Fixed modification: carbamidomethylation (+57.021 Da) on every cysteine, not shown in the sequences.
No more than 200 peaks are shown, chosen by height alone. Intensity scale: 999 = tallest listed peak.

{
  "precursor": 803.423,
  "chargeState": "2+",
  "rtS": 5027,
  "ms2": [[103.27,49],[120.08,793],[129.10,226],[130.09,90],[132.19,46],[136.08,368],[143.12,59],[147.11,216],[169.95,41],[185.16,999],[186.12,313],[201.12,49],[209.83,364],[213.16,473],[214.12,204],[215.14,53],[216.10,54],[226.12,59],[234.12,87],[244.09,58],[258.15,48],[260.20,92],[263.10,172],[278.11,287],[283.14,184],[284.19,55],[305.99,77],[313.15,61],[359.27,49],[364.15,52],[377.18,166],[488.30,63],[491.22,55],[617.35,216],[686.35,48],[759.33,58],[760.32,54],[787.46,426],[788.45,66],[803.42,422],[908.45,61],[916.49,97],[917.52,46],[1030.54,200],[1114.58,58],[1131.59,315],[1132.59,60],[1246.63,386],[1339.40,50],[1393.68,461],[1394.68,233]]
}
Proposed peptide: IVFDTNEGIEEVLK - 99%
Modified residues: none
Chemical formula: C72H116N16O25
Calculated mass: 1604.8298 Da
Cleavages seen: 11 of 13
Protein: Ribokinase (rbsK, Q18D39)
Species: Clostridioides difficile
Precursor neutral mass: 1604.831 Da
Stretches of unproven order: I1-V2, G8-I9
Fragment matches: 120.08: F immonium | 129.10: y1-H2O | 130.09: y1-NH3 | 147.11: y1 | 185.16: a2 | 213.16: b2 | 216.10: internal-TN | 244.09: internal-NE | 260.20: y2 | 263.10: internal-FD | 359.27: y3 | 364.15: internal-FDT | 488.30: y4 | 617.35: y5 | 787.46: y7 | 803.42: precursor^2 | 916.49: y8 | 1030.54: y9 | 1131.59: y10 | 1132.59: y10 iso1 | 1246.63: y11 | 1393.68: y12 | 1394.68: y12 iso1

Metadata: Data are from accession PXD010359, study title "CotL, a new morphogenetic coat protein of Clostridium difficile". Sample species: Clostridioides difficile 630. Recorded for this sample: strain: 630; material: spores; extract: total spore proteins, urea 8 M. The proteins were cleaved with trypsin. Tandem mass spectra were obtained on Q Exactive HF by means of HCD fragmentation.